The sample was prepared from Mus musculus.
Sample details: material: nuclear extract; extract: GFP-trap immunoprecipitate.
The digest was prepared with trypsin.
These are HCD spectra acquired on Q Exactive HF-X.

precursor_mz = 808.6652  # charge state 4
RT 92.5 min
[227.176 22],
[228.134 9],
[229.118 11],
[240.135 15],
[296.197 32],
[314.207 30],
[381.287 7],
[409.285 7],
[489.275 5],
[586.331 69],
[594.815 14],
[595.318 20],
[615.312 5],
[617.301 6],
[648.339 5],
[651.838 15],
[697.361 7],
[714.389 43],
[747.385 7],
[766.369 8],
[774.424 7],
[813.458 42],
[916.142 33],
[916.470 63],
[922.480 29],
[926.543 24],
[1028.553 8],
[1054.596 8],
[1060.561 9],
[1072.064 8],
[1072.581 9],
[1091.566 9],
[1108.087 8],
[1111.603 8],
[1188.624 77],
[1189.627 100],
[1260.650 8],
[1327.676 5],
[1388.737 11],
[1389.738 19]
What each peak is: 229.12 b2, 615.31 y16+++, 648.34 y17+++, 651.84 y11++, 766.37 y13++, 916.14 y24+++, 916.47 y24+++ isotope, 922.48 y16++, 1028.55 y18++, 1072.06 y19++, 1260.65 y22++
Likeliest peptide: LDEKPETFESLVAKLNDAERELAEISER [0.90]
Formula: C139H227N37O51
Theoretical neutral mass: 3230.6307 Da
Precursor mass error: +0.3 ppm
Intensity explained: 23%
Bond coverage: 9 of 27
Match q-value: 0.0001
Species: Mus musculus
Stretches of unproven order: L1-D2, E3-K4, P5-E6, T7-E9, A13-L15, N16-D17, A18-R28